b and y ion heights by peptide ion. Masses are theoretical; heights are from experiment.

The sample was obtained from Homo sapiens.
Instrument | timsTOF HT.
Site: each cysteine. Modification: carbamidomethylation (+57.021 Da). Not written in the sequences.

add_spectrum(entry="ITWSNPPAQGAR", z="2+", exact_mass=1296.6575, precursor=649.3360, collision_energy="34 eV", data=[(303.1775,532,"y3"),(488.2504,379,"b4"),(502.2732,787,"y5"),(599.3260,999,"y6"),(602.2933,496,"b5"),(696.3787,642,"y7"),(810.4217,423,"y8"),(867.4359,868,"b8"),(897.4537,496,"y9"),(1083.5330,241,"y10")])

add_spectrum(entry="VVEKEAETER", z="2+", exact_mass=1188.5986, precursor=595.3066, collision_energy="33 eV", data=[(328.1867,797,"b3"),(405.2092,630,"y3"),(605.2889,321,"y5"),(656.3614,392,"b6"),(734.3315,738,"y6"),(862.4265,797,"y7"),(991.4691,999,"y8"),(1090.5375,595,"y9")])

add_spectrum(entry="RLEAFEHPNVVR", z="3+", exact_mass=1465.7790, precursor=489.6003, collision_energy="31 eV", data=[(270.1924,156,"b2"),(292.6794,568,"y5^2"),(373.2558,264,"y3"),(399.2350,320,"b3"),(442.2247,353,"b7^2"),(470.2722,227,"b4"),(487.2987,435,"y4"),(534.7829,364,"y9^2"),(547.7725,460,"b9^2"),(584.3515,999,"y5"),(617.3406,379,"b5"),(655.8462,223,"y11^2"),(721.4104,264,"y6"),(746.3832,527,"b6"),(850.4530,264,"y7"),(883.4421,193,"b7"),(997.5214,130,"y8")])

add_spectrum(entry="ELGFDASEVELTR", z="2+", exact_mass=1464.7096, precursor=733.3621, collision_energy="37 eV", data=[(243.1339,353,"b2"),(389.2507,749,"y3"),(447.2238,411,"b4"),(518.2933,338,"y4"),(562.2507,500,"b5"),(617.3617,558,"y5"),(633.2878,566,"b6"),(746.4043,367,"y6"),(833.4363,551,"y7"),(904.4734,617,"y8"),(1019.5004,999,"y9"),(1166.5688,536,"y10"),(1223.5902,881,"y11")])

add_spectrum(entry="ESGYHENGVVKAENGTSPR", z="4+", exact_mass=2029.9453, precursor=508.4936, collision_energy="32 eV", data=[(460.2514,831,"y4"),(517.2729,842,"y5"),(631.3158,638,"y6"),(636.3044,999,"b12^2"),(760.3584,602,"y7"),(831.3955,831,"y8"),(959.4905,746,"y9"),(1072.4694,782,"b10")])

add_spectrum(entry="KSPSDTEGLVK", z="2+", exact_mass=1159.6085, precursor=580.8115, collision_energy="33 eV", data=[(646.3770,999,"y6"),(802.3577,567,"b8"),(848.4360,711,"y8"),(945.4888,232,"y9"),(1014.5102,376,"b10"),(1032.5208,224,"y10")])

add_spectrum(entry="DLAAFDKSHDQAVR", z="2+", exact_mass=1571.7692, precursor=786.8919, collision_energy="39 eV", data=[(229.1183,682,"b2"),(300.1554,999,"b3"),(345.2245,642,"y3"),(473.2831,801,"y4"),(518.2609,420,"b5"),(588.3100,777,"y5"),(633.2878,856,"b6"),(725.3689,460,"y6"),(812.4009,531,"y7"),(848.4149,278,"b8"),(940.4959,714,"y8"),(985.4738,396,"b9"),(1055.5228,880,"y9"),(1100.5007,380,"b10"),(1202.5913,246,"y10"),(1273.6284,341,"y11"),(1299.5964,309,"b12"),(1344.6655,309,"y12")])

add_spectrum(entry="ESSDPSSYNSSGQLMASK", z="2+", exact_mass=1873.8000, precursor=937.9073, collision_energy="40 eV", data=[(419.1409,619,"b4"),(436.2224,710,"y4"),(549.3065,999,"y5"),(603.2256,347,"b6"),(677.3651,892,"y6"),(690.2577,793,"b7"),(908.4506,256,"y9"),(967.3640,495,"b9"),(1022.4935,380,"y10"),(1326.5081,726,"b13"),(1359.6208,818,"y13")])

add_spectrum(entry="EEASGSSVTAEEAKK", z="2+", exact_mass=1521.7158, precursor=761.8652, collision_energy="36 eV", data=[(275.2078,389,"y2"),(330.1296,139,"b3"),(346.2449,999,"y3"),(417.1616,254,"b4"),(475.2875,361,"y4"),(561.2151,273,"b6"),(604.3301,282,"y5"),(648.2471,213,"b7"),(675.3672,130,"y6"),(776.4149,250,"y7"),(848.3632,555,"b9"),(875.4833,365,"y8"),(962.5153,291,"y9"),(1106.5688,153,"y11"),(1177.4855,176,"b12"),(1193.6008,134,"y12"),(1264.6379,398,"y13")])

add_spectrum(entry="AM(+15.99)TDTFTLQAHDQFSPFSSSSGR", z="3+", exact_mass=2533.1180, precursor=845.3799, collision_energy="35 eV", data=[(320.1275,999,"b3"),(435.1544,296,"b4"),(536.2021,508,"b5"),(784.3182,189,"b7"),(911.4218,195,"y9"),(926.4346,508,"y17^2"),(999.9689,656,"y18^2"),(1025.4608,508,"b9"),(1108.0061,236,"y20^2"),(1108.4836,491,"b20^2"),(1158.5300,544,"y21^2")])

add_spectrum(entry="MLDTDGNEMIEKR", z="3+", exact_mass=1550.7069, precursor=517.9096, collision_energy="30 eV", data=[(303.2139,654,"y2"),(338.6942,999,"y5^2"),(432.2565,322,"y3"),(460.2369,224,"y7^2"),(545.3406,462,"y4"),(546.2611,163,"y9^2"),(576.2334,233,"b5"),(596.7850,728,"y10^2"),(654.2985,224,"y11^2"),(676.3810,290,"y5"),(710.8405,336,"y12^2"),(805.4236,247,"y6"),(876.3404,355,"b8"),(919.4666,243,"y7"),(976.4880,406,"y8"),(1091.5150,313,"y9")])

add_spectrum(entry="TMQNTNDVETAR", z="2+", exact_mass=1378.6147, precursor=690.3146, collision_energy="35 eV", data=[(233.0954,999,"b2"),(246.1561,350,"y2"),(347.2037,513,"y3"),(361.1540,229,"b3"),(475.1970,311,"b4"),(476.2463,175,"y4"),(575.3148,319,"y5"),(690.2875,703,"b6"),(690.3417,241,"y6"),(804.3846,132,"y7"),(904.3829,257,"b8"),(905.4323,218,"y8"),(1019.4752,113,"y9"),(1033.4255,210,"b9"),(1147.5338,194,"y10")])

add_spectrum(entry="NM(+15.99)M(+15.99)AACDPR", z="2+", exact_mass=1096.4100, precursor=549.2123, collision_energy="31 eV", data=[(272.1717,859,"y2"),(409.1210,887,"b3"),(547.2293,906,"y4"),(551.1953,999,"b5"),(618.2664,719,"y5"),(689.3035,710,"y6"),(826.2528,411,"b7"),(836.3389,710,"y7")])